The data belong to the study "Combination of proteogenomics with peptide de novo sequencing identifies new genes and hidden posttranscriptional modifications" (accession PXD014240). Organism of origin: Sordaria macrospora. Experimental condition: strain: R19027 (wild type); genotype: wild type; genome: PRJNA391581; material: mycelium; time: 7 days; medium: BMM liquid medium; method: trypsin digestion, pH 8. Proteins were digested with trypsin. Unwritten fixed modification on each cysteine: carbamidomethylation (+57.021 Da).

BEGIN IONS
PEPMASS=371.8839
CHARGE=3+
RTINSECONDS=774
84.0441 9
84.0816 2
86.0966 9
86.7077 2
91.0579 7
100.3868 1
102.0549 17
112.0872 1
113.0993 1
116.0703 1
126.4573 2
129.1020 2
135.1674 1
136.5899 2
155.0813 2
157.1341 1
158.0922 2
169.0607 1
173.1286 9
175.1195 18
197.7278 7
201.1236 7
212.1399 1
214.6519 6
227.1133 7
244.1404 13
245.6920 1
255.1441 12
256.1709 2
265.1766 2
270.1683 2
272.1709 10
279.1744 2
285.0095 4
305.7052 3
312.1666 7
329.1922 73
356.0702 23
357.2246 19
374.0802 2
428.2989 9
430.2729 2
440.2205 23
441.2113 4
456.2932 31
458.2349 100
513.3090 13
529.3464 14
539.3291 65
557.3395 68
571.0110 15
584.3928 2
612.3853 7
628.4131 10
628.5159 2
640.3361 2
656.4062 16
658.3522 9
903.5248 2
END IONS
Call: SRIVTVEGPR
Probability correct: 99%
Error: -0.3 ppm
From protein: Large ribosomal subunit protein uL6 alpha-beta domain-containing protein (SMACR_04274, A0A8S9A2S4)
Position in protein: 22-31
Taxon: Sordaria macrospora
Observed mass: 1112.630 Da
Order taken from the database: S1-R2
Peak identities:
84.0441,Imm-E-18
86.0966,Imm-L/I
102.0549,Imm-E
112.0872,Imm-R-17
136.5899,y2^2+
155.0813,internal-GP
158.0922,y1-17
173.1286,internal-VT-28
175.1195,y1
201.1236,internal-VT
227.1133,b2-17
244.1404,b2
255.1441,y2-17
270.1683,b5-18^2+
272.1709,y2
279.1744,b5^2+
312.1666,y3-17
329.1922,y3
357.2246,b3
428.2989,a4
440.2205,y4-18
441.2113,y4-17
456.2932,b4
458.2349,y4
529.3464,a5
539.3291,b5-18
557.3395,b5
628.4131,a6
640.3361,y6-18
656.4062,b6
658.3522,y6